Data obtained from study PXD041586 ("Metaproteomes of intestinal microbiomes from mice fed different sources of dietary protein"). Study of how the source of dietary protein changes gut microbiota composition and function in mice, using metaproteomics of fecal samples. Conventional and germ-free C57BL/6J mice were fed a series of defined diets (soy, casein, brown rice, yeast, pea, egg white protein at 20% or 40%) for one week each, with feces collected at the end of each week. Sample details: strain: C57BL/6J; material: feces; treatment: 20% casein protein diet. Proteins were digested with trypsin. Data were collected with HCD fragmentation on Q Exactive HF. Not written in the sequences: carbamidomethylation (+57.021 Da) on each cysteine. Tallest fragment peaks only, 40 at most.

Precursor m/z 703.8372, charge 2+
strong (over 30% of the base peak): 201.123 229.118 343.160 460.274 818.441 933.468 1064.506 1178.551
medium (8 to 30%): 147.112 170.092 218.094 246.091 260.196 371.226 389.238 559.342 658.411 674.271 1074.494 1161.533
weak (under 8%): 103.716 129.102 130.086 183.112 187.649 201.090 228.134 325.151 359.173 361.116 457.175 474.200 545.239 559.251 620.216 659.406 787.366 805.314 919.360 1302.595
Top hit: DLNMDCVVAEIK - 99%
Mods: only the fixed ones
Chemical formula: C58H99N15O21S2
Intensity explained: 88%
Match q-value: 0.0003
Neutral mass: 1405.660 Da
Peaks accounted for: a2 at 201.123, y8 at 933.468, b3 at 343.160, y9 at 1064.506, y10 at 1178.551, b2 at 229.118, y4 at 460.274, y7 at 818.441, y2 at 260.196, y5 at 559.342, y1 at 147.112, y6 at 658.411, internal-NM-CO at 218.094, y10-NH3 at 1161.533, internal-NM at 246.091, y3 at 389.238, y3-H2O at 371.226, b4 at 474.200, y1-NH3 at 130.086, y1-H2O at 129.102, b3-H2O at 325.151, internal-NMD at 361.116, internal-LN at 228.134, internal-LNM at 359.173, b4-NH3 at 457.175